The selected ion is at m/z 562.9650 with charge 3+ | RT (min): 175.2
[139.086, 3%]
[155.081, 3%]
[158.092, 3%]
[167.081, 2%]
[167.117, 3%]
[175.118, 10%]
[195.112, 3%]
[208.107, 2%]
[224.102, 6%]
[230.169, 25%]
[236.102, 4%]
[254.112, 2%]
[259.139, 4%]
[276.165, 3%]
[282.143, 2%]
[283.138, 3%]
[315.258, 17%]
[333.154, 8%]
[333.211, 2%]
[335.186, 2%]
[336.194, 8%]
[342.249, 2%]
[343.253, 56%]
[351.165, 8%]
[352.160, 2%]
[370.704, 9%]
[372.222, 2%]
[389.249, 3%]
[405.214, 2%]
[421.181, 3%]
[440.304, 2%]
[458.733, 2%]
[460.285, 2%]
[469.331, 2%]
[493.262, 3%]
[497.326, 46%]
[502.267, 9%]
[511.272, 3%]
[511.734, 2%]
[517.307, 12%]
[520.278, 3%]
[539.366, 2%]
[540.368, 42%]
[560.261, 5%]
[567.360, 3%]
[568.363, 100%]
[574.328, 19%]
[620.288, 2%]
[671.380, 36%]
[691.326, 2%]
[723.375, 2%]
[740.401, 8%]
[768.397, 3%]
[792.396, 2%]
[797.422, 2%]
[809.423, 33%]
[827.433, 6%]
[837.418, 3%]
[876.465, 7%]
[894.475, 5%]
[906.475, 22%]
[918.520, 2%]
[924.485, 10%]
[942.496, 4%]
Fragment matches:
175.118 → y1
276.165 → y2
389.249 → y3
460.285 → y4
517.307 → y5
574.328 → y6
671.380 → y7
336.194 → y7^2+
511.734 → y10^2+
560.261 → y11^2+
343.253 → b1
440.304 → b2
497.326 → b3
568.363 → b4
158.092 → y1-NH3
259.139 → y2-NH3
372.222 → y3-NH3
740.401 → y8-H3PO4
370.704 → y8-H3PO4^2+
827.433 → y9-H3PO4
924.485 → y10-H3PO4
511.272 → y11-H3PO4^2+
918.520 → b8-H3PO4
315.258 → a1
469.331 → a3
540.368 → a4
155.081 → internal-PG
167.117 → internal-PP-CO
195.112 → internal-PP
282.143 → internal-PPS
283.138 → internal-PGGA
230.169 → intact tag
Proposed sequence: [+229.1629]-LPGAPPSS[+79.9663]PGGALTR (almost certain, 98%)
Modifications: a TMT 6/10/11-plex tag on the N-terminus and phosphorylation on S8
Chemical formula: C68[13C]4H121N19[15N]O24P
Precursor mass error: +1.6 ppm
Share of listed intensity explained: 74%
Bond coverage: 12 of 14
From protein: Flagellar associated protein (CHLRE_05g245701v5, A0A2K3DS96)
Protein positions: 524-538

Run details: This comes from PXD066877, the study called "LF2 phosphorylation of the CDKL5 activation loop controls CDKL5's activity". The sample material stems from Chlamydomonas reinhardtii. Experimental condition: method: TMT 6-plex, Q Exactive Plus. Proteolytic enzyme: trypsin. Fragmentation | HCD.